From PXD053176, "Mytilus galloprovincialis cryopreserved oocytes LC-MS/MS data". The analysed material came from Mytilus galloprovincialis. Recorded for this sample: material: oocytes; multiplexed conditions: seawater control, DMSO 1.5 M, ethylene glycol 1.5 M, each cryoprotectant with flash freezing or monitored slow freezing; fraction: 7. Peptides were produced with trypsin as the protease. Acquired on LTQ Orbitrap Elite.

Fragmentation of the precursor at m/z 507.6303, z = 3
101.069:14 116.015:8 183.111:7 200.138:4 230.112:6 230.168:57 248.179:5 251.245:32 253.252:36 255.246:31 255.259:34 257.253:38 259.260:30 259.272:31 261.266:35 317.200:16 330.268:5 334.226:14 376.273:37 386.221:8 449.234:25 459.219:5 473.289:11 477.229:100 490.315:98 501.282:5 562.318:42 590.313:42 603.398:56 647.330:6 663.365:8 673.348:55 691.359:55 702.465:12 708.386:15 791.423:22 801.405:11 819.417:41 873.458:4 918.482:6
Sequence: [TMT6plex]-SC[Carbamidomethyl]ITQVINK[TMT6plex] - 99%
Precursor mass error: -7.0 ppm | Intensity explained: 67% | Backbone bonds with an ion: 8 of 8 | Protein match: Uncharacterized protein (MGAL_10B058600, A0A8B6F3H4) | Location: 512-520
Assignments:
101.069,Imm-Q
230.112,internal TQ
230.168,whole tag
317.200,b1
376.273,y1
449.234,a2
459.219,b2-H2O
473.289,y2-NH3
477.229,b2
490.315,y2
562.318,a3
590.313,b3
603.398,y3
663.365,a4
673.348,b4-H2O
691.359,b4
702.465,y4
791.423,a5
801.405,b5-H2O
819.417,b5
918.482,b6